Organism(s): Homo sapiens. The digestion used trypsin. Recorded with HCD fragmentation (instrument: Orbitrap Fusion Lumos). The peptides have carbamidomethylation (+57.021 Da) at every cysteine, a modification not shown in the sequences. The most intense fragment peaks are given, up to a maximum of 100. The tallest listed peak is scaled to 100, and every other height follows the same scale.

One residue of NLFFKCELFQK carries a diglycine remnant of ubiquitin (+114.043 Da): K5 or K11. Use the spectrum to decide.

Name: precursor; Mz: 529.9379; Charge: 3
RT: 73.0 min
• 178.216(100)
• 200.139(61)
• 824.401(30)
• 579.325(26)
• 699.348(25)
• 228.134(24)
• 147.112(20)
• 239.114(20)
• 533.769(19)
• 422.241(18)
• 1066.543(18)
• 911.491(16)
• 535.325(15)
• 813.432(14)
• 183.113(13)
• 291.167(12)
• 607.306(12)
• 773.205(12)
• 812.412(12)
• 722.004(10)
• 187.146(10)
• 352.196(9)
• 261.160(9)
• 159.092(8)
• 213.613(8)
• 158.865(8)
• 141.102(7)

Supporting ion data: y1 at 147.112, y3 at 422.241 and y6 at 824.401. Fit: K5, not K11. The modification is on K5: NLFFK[+114.0429]CELFQK.

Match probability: 0.99
Assignments: [(200.14, "a2"), (824.40, "y6"), (228.13, "b2"), (147.11, "y1"), (533.77, "y7++"), (422.24, "y3"), (1066.54, "y7"), (535.33, "y4"), (607.31, "y8++"), (261.16, "internal LF")]